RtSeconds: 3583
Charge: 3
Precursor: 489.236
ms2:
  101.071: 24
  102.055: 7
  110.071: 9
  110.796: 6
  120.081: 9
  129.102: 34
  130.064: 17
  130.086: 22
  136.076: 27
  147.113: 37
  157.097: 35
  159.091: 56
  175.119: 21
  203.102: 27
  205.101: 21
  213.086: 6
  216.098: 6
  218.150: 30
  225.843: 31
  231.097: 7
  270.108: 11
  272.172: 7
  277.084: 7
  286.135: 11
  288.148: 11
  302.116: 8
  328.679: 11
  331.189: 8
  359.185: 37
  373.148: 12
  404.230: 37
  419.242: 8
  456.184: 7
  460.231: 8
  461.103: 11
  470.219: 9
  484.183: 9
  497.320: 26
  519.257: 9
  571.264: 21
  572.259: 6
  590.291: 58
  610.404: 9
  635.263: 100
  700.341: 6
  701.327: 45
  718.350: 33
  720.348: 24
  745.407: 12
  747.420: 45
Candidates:
1. RMAEM[+15.9949]IQADWAK: 0.98
Monoisotopic mass: 1464.6854 Da; Share of listed intensity explained: 59%; Bonds covered: 9 of 11; Order taken from the database: R1-M2, E4-M5
Peak labels:
ion	m/z
imm Q	101.071
imm E	102.055
y1-H2O	129.102
y1-NH3	130.086
y1	147.113
imm W	159.091
y2	218.150
internal EM[+15.9949]	277.084
b2	288.148
internal DW	302.116
a3	331.189
b3	359.185
internal ADW	373.148
y3	404.230
b4-H2O	470.219
y4	519.257
b5-CH4SO	571.264
y5	590.291
b5	635.263
y6-H2O	700.341
y6-NH3	701.327
y6	718.350

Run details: Protein digestion was performed with trypsin. Fragmentation was carried out by HCD, with Q Exactive HF as the instrument.